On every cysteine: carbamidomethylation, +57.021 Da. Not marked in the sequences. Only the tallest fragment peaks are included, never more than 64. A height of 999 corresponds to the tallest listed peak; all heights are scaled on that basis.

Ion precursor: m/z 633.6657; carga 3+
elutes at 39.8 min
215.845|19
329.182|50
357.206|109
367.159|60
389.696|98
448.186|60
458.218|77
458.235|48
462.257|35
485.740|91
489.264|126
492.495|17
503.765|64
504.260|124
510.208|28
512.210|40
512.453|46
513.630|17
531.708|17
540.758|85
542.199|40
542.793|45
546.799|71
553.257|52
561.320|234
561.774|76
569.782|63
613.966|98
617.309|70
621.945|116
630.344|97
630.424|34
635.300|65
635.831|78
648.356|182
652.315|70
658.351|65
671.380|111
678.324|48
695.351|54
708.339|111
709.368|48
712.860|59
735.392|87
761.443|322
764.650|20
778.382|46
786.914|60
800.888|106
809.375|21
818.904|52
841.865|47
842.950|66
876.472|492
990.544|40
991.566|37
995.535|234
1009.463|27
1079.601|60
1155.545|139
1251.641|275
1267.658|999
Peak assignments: b3 at 329.182, y4 at 462.257, y5 at 561.320, b10(2+) at 569.782, b11-H2O(2+) at 617.309, y6-H2O at 630.344, y6 at 648.356, b6 at 709.368, y13-H2O(2+) at 712.860, y7 at 761.443, b15-NH3(2+) at 818.904, y8 at 876.472, b11 at 1251.641
First choice: TNIKHDNSLDISVSEVK 90%
Mods: none
Molecular formula: C80H135N23O30
Monoisotopic mass: 1897.9745 Da
Bonds covered: 7 of 16
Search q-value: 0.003
Taxon: Flavobacterium johnsoniae
Observed mass: 1897.975 Da
Termini: one end was not made by the enzyme
Order taken from the database: T1-I3, K4-D6, N7-L9, S14-K17

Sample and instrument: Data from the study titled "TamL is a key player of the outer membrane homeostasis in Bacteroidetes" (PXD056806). Origin (species): Flavobacterium johnsoniae. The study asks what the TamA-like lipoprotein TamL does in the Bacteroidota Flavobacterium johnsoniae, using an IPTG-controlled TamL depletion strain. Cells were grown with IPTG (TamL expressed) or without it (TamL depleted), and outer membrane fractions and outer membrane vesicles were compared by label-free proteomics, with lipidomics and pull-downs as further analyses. Sample details: medium: CYE medium. For digestion, trypsin was used. Acquisition instrument: timsTOF Pro.